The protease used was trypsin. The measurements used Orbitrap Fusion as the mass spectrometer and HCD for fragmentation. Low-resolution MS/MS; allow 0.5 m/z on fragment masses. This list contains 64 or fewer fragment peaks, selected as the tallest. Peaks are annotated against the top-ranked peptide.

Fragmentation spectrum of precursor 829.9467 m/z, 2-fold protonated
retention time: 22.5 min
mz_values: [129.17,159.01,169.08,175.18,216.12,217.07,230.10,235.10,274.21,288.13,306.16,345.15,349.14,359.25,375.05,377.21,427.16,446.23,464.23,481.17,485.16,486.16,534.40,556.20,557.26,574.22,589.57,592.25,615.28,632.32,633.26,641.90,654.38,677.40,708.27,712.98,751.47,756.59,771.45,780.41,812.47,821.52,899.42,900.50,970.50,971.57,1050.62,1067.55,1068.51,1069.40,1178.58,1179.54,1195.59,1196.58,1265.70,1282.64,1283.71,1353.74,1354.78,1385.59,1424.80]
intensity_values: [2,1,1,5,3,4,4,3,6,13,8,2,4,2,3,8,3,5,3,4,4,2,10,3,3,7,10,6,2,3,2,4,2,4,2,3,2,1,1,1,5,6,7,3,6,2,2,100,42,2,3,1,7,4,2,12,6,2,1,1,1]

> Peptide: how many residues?
Length: 16 residues.

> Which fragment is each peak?
  175.18 y1
  274.21 y2
  632.32 y5
  899.42 y8
  970.50 y9
  1067.55 y10
  534.40 y10(2+)
  1195.59 y11
  1282.64 y12
  641.90 y12(2+)
  677.40 y13(2+)
  712.98 y14(2+)
  235.10 b2
  306.16 b3
  377.21 b4
  464.23 b5
  592.25 b6
  1050.62 y10-NH3
  1178.58 y11-NH3
  589.57 y11-H2O(2+)
  217.07 b2-H2O
  288.13 b3-H2O
  446.23 b5-H2O
  574.22 b6-H2O
  349.14 a4
  971.57 y9+i
  1068.51 y10+i
  1179.54 y11-NH3+i
  1196.58 y11+i
  1283.71 y12+i

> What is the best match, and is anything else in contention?
FSAASQPAAPVTKEVR
Posterior probability: 99%

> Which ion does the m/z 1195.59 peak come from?
Peak m/z 1195.59 -> y11: the last 11 residues (QPAAPVTKEVR), charge 1+.

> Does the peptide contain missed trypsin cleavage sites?
Missed cleavage count: 1; located after K13.

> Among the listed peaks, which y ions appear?
y1, y2, y5, y8, y9, y10, y11, y12, y13 and y14.

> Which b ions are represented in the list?
b2, b3, b4, b5 and b6.